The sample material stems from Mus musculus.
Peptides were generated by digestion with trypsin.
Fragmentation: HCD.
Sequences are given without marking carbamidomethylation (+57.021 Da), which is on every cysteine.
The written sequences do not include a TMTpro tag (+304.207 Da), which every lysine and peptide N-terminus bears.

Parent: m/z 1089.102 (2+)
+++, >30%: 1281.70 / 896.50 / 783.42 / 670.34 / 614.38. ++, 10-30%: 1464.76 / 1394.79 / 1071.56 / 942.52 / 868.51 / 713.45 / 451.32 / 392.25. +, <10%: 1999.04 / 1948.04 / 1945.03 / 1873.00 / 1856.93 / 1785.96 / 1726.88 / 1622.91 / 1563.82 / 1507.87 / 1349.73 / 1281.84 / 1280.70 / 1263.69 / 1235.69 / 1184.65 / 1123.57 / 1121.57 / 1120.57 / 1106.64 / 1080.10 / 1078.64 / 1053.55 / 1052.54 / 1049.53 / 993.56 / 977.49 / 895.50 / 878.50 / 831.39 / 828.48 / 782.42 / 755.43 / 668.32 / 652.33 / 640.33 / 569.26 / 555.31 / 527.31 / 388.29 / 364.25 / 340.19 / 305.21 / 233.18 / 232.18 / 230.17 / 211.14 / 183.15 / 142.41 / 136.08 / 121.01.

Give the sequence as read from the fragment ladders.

For precursor m/z 1089.102 and charge 2+: neutral mass 2176.189 Da.

y fragments, read from the C-terminus, starting with one water and one proton (19.018):
y1 451.32: +432.30 = K(+304.21)
y2 614.38: +163.06 = Y
y3 713.45: +99.07 = V
y4 828.48: +115.03 = D
y5 942.52: +114.04 = N
y6 1071.56: +129.04 = E
y7 1184.65: +113.09 = L/I
y8 1281.70: +97.05 = P
y9 1394.79: +113.09 = L/I
y10 1507.87: +113.08 = L/I
y11 1622.91: +115.04 = D
y12 1785.96: +163.05 = Y
Mass difference, last y ion to MH+: 391.24 = S with the terminal +304.21

The b series goes from the N-terminus, and its starting value is a proton (1.007):
b1 392.25: +391.24 = S with the terminal +304.21
b2 555.31: +163.06 = Y
b3 670.34: +115.03 = D
b4 783.42: +113.08 = L/I
b5 896.50: +113.08 = L/I
b6 993.56: +97.06 = P
b7 1106.64: +113.08 = L/I
b8 1235.69: +129.05 = E
b9 1349.73: +114.04 = N
b10 1464.76: +115.03 = D
b11 1563.82: +99.06 = V
b12 1726.88: +163.06 = Y
How far from the last b ion to MH+ minus water? 432.31 = K(+304.21)

The match is SYDLLPIENDVYK (calculated mass 2176.191 Da). These steps cannot tell L from I.

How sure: confident
Peak labels: 136.08 Y immonium | 183.15 internal-LP-CO | 211.14 internal-LP | 305.21 intact tag | 340.19 internal-PIE | 364.25 a1 | 392.25 b1 | 451.32 y1 | 527.31 a2 | 555.31 b2 | 569.26 internal-PIEND | 614.38 y2 | 652.33 b3-H2O | 668.32 internal-PIENDV | 670.34 b3 | 713.45 y3 | 755.43 a4 | 783.42 b4 | 828.48 y4 | 868.51 a5 | 878.50 b5-H2O | 896.50 b5 | 942.52 y5 | 993.56 b6 | 1053.55 y6-H2O | 1071.56 y6 | 1078.64 a7 | 1080.10 precursor-H2O++ | 1106.64 b7 | 1184.65 y7 | 1235.69 b8 | 1263.69 y8-H2O | 1281.70 y8 | 1349.73 b9 | 1394.79 y9 | 1464.76 b10 | 1507.87 y10 | 1563.82 b11 | 1622.91 y11 | 1726.88 b12 | 1785.96 y12